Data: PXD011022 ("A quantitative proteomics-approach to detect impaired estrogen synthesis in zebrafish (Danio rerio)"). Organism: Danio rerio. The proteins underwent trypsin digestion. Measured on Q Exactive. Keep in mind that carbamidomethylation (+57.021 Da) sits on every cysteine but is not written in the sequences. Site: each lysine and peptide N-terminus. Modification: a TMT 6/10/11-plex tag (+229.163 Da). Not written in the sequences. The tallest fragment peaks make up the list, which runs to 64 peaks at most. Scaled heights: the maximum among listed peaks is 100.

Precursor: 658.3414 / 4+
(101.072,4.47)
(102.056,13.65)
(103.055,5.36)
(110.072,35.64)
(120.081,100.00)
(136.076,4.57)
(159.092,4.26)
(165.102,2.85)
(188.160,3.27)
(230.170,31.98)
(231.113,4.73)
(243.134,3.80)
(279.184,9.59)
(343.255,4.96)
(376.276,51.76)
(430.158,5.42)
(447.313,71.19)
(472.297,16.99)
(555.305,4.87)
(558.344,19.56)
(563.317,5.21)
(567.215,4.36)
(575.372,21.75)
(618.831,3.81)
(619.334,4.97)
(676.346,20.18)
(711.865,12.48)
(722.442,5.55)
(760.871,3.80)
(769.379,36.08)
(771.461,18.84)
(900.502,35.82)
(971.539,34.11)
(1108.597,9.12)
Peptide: IEWLEAHQDADLEEFQAK
Confidence: 0.99
Mods: only the fixed ones
Elemental formula: C113[13C]8H182N26[15N]2O37
Precursor error: -2.5 ppm
Intensity explained: 93%
Backbone bonds with an ion: 14 of 17
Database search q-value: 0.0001
Source protein: Endoplasmic reticulum chaperone BIP (hspa5, Q7SZD3)
Residues the ladder does not order: W3-L4, L12-E14
What each peak is: 376.276 y1 | 447.313 y2 | 575.372 y3 | 722.442 y4 | 343.255 b1 | 472.297 b2 | 771.461 b4 | 900.502 b5 | 971.539 b6 | 1108.597 b7 | 618.831 b8++ | 676.346 b9++ | 711.865 b10++ | 769.379 b11++ | 558.344 y3-NH3 | 760.871 b11-NH3++ | 243.134 internal LE | 430.158 internal QDAD | 101.072 imm(Q) | 102.056 imm(E) | 110.072 imm(H) | 120.081 imm(F) | 159.092 imm(W) | 230.170 tag ion | 619.334 b8++ isotope